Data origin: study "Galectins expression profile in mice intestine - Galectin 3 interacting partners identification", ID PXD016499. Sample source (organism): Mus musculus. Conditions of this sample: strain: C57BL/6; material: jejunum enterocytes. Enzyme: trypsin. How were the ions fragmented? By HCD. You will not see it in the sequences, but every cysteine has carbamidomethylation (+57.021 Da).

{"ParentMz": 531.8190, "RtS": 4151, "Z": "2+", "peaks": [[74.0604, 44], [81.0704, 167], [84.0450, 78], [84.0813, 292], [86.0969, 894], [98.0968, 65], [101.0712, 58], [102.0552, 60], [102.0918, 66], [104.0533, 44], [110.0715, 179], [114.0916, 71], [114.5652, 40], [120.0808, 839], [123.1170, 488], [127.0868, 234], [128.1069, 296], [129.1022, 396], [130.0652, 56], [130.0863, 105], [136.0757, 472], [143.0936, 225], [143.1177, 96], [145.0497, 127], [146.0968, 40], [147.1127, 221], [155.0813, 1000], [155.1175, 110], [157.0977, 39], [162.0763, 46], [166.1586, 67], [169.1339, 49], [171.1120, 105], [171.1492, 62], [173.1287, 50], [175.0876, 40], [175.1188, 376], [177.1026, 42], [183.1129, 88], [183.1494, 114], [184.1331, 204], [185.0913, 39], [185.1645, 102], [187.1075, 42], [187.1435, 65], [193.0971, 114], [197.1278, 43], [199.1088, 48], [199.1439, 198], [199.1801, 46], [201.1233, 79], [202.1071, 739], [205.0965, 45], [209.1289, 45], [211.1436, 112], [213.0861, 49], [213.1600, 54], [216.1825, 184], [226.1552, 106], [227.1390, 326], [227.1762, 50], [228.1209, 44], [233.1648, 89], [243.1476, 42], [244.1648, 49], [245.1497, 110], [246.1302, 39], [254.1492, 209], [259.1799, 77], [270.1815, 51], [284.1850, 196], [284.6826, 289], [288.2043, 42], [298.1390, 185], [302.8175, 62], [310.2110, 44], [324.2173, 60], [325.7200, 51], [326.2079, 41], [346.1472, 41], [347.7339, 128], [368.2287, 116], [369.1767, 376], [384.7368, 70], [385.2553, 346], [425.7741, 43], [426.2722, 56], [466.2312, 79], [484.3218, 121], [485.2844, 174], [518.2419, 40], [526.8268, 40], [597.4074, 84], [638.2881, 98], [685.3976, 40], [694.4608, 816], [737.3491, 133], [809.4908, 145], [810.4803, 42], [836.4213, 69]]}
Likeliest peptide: (+26)-AGVDPLVPLR (confidence 85%)
PTMs: an acetaldehyde adduct on the N-terminus
Theoretical neutral mass: 1061.6233 Da
Precursor error: +0.1 ppm
Intensity explained: 34%
Backbone bonds with an ion: 8 of 9
From protein: N-acetyl-D-glucosamine kinase (Nagk, Q9QZ08)
Protein positions: 60-69
Precursor neutral mass: 1061.623 Da
Residues the ladder does not order: A1-G2
Explained peaks:
86.10: imm L/I
127.09: a2
155.08: b2
175.12: y1
226.16: a3
254.15: b3
288.20: y2
310.21: internal PLV
347.73: y6 2+
368.23: y3-NH3
369.18: b4
385.26: y3
466.23: b5
484.32: y4
597.41: y5
694.46: y6
809.49: y7